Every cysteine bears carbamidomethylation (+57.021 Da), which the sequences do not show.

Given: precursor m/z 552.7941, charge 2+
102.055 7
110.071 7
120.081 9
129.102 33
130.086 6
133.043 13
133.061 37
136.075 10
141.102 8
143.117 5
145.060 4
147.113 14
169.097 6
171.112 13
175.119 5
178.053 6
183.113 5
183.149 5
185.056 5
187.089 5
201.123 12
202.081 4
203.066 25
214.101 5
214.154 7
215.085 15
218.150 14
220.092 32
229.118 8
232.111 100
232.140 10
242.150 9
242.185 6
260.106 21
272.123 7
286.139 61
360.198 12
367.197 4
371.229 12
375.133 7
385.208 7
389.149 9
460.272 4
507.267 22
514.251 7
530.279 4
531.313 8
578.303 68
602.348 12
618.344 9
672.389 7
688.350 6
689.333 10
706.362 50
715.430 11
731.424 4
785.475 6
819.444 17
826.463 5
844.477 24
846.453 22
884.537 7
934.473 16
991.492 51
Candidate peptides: {"IGDLQAFQGR": "99%"}
PTMs: none; Molecular formula: C48H77N15O15; Calculated mass: 1103.5724 Da; Mass error: +1.2 ppm; Intensity explained: 36%; Bonds covered: 9 of 9; Precursor neutral mass: 1103.574 Da; Residues whose order the peaks leave open: none
Ions assigned:
- y(5), 578.303
- b(3), 286.139
- y(9), 991.492
- y(6), 706.362
- y(4), 507.267
- y(7), 819.444
- y(8), 934.473
- b(2), 171.112
- y(3), 360.198
- y(6)-17, 689.333
- y(2), 232.140
- Imm-F, 120.081
- y(1), 175.119
- a(2), 143.117

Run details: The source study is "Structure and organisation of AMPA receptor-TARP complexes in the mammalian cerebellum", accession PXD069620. The material is from Sus scrofa domesticus. Native AMPA receptor complexes were purified from pig cerebellar synaptosomes with a GluA4-selective nanobody and analysed by label-free semi-quantitative proteomics to define core subunit and auxiliary subunit (TARP) composition. Triplicate purifications compared digitonin solubilisation, solubilisation with LMNG, and digitonin solubilisation after immunodepletion of GluA2. Synaptosomes were solubilised in digitonin or LMNG, with optional anti-GluA2 pre-depletion, then GluA4 complexes were purified by nanobody. Eluates were reduced, alkylated and trypsin-digested, then desalted on stage tips. Nano-LC C18 Q Exactive Plus DDA top15; MaxQuant LFQ/iBAQ. Experimental condition: material: cerebellar synaptosome AMPA receptor complexes; treatment: GluA4 nanobody (Nb74) pull-down. Proteins were proteolysed with trypsin. For these measurements the instrument was Q Exactive Plus and fragmentation was done by HCD.